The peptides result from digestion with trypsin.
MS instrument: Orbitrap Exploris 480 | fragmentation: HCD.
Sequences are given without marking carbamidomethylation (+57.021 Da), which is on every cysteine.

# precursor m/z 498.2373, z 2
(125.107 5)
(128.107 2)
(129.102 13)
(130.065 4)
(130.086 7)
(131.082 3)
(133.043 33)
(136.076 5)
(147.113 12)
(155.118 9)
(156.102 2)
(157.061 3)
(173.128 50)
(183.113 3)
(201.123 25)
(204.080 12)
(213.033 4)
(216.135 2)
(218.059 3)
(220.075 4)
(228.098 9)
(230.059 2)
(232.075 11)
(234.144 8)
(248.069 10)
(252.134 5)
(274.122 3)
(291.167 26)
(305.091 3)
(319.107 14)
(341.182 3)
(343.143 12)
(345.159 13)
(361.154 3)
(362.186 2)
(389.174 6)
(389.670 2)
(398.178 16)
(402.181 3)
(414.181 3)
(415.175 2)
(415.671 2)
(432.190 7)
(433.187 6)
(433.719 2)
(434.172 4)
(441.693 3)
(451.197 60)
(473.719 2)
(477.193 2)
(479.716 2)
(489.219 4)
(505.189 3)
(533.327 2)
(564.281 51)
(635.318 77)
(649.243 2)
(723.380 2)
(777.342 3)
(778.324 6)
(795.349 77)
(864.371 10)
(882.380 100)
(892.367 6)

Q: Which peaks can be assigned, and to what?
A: y1 (147.113), y2 (234.144), y3 (291.167), y4 (451.197), y5 (564.281), y6 (635.318), y7 (795.349), y7^2+ (398.178), y8 (882.380), y8^2+ (441.693), b2 (201.123), b3 (361.154), b4 (432.190), y1-18 (129.102), y1-17 (130.086), y2-18 (216.135), y4-18 (433.187), y4-17 (434.172), y7-18 (777.342), y7-17 (778.324), y7-18^2+ (389.174), y8-18 (864.371), b2-18 (183.113), b3-18 (343.143), b4-18 (414.181), a2 (173.128), int. CA-28 (204.080), int. CG (218.059), int. SC-28 (220.075), int. SC-18 (230.059), int. CA (232.075), int. SC (248.069), int. LC (274.122), int. CGS (305.091), int. SCA (319.107), int. CAL (345.159), int. ALCG (402.181), int. CALC (505.189), C(cam) immonium (133.043)

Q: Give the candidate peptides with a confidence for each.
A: LSCALCGSK
Confidence: 0.99

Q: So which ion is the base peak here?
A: The ion at m/z 882.380 is y8, corresponding to the last 8 residues (SCALCGSK), charge 1+.

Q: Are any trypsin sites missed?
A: Missed sites: 0.